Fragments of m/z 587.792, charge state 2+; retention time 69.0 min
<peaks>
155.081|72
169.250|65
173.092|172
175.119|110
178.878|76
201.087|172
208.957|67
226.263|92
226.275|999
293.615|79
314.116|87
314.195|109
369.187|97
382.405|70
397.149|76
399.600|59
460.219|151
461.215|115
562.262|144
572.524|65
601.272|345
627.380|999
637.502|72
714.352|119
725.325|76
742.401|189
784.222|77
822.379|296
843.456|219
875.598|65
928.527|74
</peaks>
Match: EAMTDPLLER
ID confidence: 99%
Not ruled out: none
Modifications: none | Chemical formula: C49H83N13O18S | Calculated monoisotopic mass: 1173.5700 Da | Intensity explained: 38% | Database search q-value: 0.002 | Observed mass: 1173.569 Da
Peak annotations:
<peaks>
155.081|72 = none
169.250|65 = none
173.092|172 = a2
175.119|110 = y1
178.878|76 = none
201.087|172 = b2
208.957|67 = none
226.263|92 = none
226.275|999 = none
293.615|79 = none
314.116|87 = b3-H2O
314.195|109 = y5++
369.187|97 = none
382.405|70 = none
397.149|76 = none
399.600|59 = none
460.219|151 = none
461.215|115 = none
562.262|144 = none
572.524|65 = none
601.272|345 = none
627.380|999 = y5
637.502|72 = none
714.352|119 = none
725.325|76 = none
742.401|189 = y6
784.222|77 = none
822.379|296 = none
843.456|219 = y7
875.598|65 = none
928.527|74 = none
</peaks>

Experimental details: Species listed for the study: Synechocystis sp. PCC 6803 and Chlamydomonas reinhardtii. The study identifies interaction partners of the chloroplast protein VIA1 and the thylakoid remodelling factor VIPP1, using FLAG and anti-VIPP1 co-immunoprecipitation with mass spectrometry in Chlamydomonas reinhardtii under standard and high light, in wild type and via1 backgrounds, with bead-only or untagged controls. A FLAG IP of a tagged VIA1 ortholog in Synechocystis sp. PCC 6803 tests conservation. The digesting enzyme was trypsin. Ions fragmented via HCD.